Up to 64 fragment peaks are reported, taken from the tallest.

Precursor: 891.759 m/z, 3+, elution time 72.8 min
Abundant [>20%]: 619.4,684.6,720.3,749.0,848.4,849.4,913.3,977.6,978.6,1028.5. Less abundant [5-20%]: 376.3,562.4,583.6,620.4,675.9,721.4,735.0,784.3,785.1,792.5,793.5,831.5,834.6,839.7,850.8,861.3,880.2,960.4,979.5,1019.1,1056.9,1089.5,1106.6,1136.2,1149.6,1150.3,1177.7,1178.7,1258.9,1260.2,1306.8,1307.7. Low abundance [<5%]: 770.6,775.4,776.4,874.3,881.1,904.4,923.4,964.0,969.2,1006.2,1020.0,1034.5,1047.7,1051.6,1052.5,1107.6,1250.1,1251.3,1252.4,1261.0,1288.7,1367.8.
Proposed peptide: (tmt)-RYNEMQNSDEAQEETGWK(tmt)
Conf.: 0.99
Alternative assignments: n/a
Chemical formula: C107[13C]8H175N29[15N]2O40S
Cleavages seen: 13 of 17
Protein match: Transmembrane 9 superfamily member (PAPYR_7008, A0ABQ8UI02)
Position in protein: 332-349
Taxon: Paratrimastix pyriformis
Measured neutral mass: 2672.255 Da
Labelled peaks: 376.3 -> y1, 562.4 -> y2, 619.4 -> y3, 620.4 -> y3 isotope, 684.6 -> b9++, 720.3 -> y4, 721.4 -> y4 isotope, 749.0 -> b10++, 784.3 -> b11++, 792.5 -> b4, 793.5 -> b4 isotope, 831.5 -> y5-H2O, 848.4 -> b12++, 849.4 -> y5, 913.3 -> b13++, 923.4 -> b5, 977.6 -> b14++, 978.6 -> y6, 979.5 -> y6 isotope, 1006.2 -> y15++, 1034.5 -> b6-NH3, 1051.6 -> b6, 1052.5 -> b6 isotope, 1056.9 -> b16++, 1089.5 -> y7-NH3, 1106.6 -> y7, 1107.6 -> y7 isotope, 1149.6 -> b17++, 1177.7 -> y8, 1178.7 -> y8 isotope, 1288.7 -> y9-H2O, 1306.8 -> y9, 1307.7 -> y9 isotope

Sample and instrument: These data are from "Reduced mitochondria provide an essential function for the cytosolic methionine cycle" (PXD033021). Species sampled: Paratrimastix pyriformis. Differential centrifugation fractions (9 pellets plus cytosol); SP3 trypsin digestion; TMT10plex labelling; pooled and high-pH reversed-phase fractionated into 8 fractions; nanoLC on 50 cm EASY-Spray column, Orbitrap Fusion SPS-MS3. Sample details: material: cells; tmt channels: differential centrifugation subcellular fractions (LOPIT). Protein cleavage by trypsin. Instrument: Orbitrap Fusion (fragmentation by CID). Low-resolution MS/MS; allow 0.5 m/z on fragment masses.